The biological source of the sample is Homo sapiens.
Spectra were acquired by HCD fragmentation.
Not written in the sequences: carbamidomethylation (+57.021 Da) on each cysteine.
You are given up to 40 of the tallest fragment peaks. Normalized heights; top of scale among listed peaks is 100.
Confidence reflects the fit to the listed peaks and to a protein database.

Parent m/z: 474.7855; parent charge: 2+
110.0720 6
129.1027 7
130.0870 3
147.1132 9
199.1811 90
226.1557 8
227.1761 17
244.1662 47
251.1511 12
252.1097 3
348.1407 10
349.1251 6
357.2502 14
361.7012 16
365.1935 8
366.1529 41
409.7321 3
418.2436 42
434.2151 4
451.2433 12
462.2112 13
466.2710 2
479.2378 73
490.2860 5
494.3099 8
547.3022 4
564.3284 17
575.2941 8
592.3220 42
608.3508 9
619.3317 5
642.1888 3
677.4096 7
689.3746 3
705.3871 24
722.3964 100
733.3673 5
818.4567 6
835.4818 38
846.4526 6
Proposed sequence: IINNHLPK
P(correct): 0.99
Not ruled out: none close
Elemental formula: C43H73N13O11
Calculated monoisotopic mass: 947.5553 Da
Mass error: +1.3 ppm
Intensity explained: 86%
Protein match: Probable imidazolonepropionase (AMDHD1, Q96NU7)
Taxon: Homo sapiens
Neutral mass: 947.556 Da
Identified fragments: 722.3964 y6, 199.1811 a2, 479.2378 internal INNH, 244.1662 y2, 418.2436 y7++, 592.3220 b5, 366.1529 internal NNH, 835.4818 y7, 227.1761 b2, 564.3284 a5, 361.7012 y6++, 357.2502 y3, 251.1511 internal HL, 608.3508 y5, 147.1132 y1, 226.1557 y2-H2O, 365.1935 internal NHL, 494.3099 y4, 575.2941 b5-NH3, 129.1027 y1-H2O, 110.0720 immonium H, 818.4567 y7-NH3, 130.0870 y1-NH3, 409.7321 y7-NH3++, 252.1097 internal NH, 466.2710 parent-NH3++